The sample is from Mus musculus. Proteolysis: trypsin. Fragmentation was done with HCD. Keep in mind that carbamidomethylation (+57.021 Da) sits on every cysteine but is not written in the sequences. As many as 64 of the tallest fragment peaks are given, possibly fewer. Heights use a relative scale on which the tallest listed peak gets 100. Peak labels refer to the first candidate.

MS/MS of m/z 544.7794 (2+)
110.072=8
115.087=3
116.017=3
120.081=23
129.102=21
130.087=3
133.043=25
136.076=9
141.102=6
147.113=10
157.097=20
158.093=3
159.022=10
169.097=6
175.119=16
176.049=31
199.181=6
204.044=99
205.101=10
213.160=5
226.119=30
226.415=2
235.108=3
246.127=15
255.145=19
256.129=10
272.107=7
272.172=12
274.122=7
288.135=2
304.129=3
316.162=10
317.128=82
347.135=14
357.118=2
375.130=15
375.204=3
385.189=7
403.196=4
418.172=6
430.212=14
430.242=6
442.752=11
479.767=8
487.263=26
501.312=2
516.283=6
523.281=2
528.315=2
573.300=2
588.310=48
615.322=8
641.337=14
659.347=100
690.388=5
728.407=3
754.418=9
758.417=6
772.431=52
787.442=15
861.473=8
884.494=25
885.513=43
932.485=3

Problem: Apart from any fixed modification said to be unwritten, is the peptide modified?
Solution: Yes, this peptide has carbamylation on the N-terminus.

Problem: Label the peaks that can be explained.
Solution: 659.347: y7; 204.044: b1; 317.128: b2; 772.431: y8; 588.310: y6; 885.513: y9; 176.049: a1; 487.263: y5; 133.043: immonium C(cam); 255.145: y2-NH3; 175.119: y1; 641.337: y7-H2O; 430.212: b3; 272.172: y2; 256.129: int(GTP); 754.418: y8-H2O; 430.242: y4; 158.093: y1-NH3

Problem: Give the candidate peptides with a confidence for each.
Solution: (+43.01)-CLIATGGTPR, probable, 90%

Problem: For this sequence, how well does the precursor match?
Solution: Theoretical m/z 544.7795; mass error -0.2 ppm.